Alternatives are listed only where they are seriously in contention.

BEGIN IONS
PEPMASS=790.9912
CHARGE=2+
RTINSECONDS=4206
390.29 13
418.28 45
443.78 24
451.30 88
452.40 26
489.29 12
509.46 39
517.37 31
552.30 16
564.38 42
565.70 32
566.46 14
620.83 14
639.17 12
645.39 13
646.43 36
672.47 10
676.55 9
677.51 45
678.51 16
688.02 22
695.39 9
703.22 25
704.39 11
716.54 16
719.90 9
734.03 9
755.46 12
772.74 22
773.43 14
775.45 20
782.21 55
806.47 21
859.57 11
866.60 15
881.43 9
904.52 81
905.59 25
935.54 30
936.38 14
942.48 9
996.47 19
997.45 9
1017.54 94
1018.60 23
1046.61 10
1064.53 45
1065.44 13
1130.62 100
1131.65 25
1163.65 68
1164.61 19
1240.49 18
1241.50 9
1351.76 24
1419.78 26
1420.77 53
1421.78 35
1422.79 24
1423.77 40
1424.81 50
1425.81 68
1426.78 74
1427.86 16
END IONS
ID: [+304.2071]-LVEEELLK[+304.2071] (99%)
Calculated monoisotopic mass: 1579.9682 Da | Error: -0.2 ppm | Cleavages seen: 7 of 7 | Source protein: HIRA-interacting protein 3 (HIRIP3, Q9BW71) | Protein's organism: Homo sapiens | Stretches of unproven order: none
Explained peaks:
- 390.29: a1
- 418.28: b1
- 451.30: y1
- 452.40: y1 iso1
- 489.29: a2
- 517.37: b2
- 564.38: y2
- 646.43: b3
- 677.51: y3
- 678.51: y3 iso1
- 775.45: b4
- 782.21: prec-H2O^2
- 806.47: y4
- 904.52: b5
- 905.59: b5 iso1
- 935.54: y5
- 936.38: y5 iso1
- 1017.54: b6
- 1018.60: b6 iso1
- 1046.61: y6-H2O
- 1064.53: y6
- 1065.44: y6 iso1
- 1130.62: b7
- 1131.65: b7 iso1
- 1163.65: y7
- 1164.61: y7 iso1

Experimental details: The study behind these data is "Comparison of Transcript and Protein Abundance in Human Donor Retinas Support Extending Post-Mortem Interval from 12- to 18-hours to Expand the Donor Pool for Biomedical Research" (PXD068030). The sample under study is from Homo sapiens. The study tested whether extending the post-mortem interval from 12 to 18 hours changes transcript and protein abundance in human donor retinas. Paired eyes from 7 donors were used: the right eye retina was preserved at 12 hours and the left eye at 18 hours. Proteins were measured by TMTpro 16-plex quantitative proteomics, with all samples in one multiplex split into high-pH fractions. The sample: material: retina (macular punch inferior to fovea); mixed in multiplex: post-mortem interval 12 h and 18 h, 7 donors; fraction: high pH fraction 22% acetonitrile. Digestion: trypsin. Instrument used: Orbitrap Eclipse. Fragmentation used: CID. MS2 resolution: low (0.5 m/z tolerance).